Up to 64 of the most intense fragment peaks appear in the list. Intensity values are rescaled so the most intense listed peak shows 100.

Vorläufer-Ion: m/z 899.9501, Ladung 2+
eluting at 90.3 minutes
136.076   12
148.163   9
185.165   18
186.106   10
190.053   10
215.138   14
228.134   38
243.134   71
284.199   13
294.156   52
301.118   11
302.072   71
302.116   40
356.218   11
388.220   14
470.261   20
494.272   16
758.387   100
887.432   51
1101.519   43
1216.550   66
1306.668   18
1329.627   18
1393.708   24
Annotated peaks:
758.39  y7+
243.13  b2+
1216.55  y11+
887.43  y8+
1101.52  y10+
228.13  int. LN
470.26  b4+
1329.63  y12+
388.22  y4+
215.14  a2+
356.22  b3+
First choice: LELNLDDVEPC[Carbamidomethyl]ISGPK (almost certain, 99%)
Modifications: carbamidomethylation on C11 | Monoisotopic mass: 1797.8819 Da | Error: +2.1 ppm | Bond coverage: 8 of 15 | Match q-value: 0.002 | Observed mass: 1797.886 Da | Specificity: one end was not made by the enzyme | Residues whose order the peaks leave open: L1-E2, D7-V8, P10-I12, S13-K16

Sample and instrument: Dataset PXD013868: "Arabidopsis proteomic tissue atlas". Biological source: Arabidopsis thaliana. Recorded for this sample: strain: Columbia-0; genotype: wild type. Cleaved with trypsin. Setup: Q Exactive HF, HCD.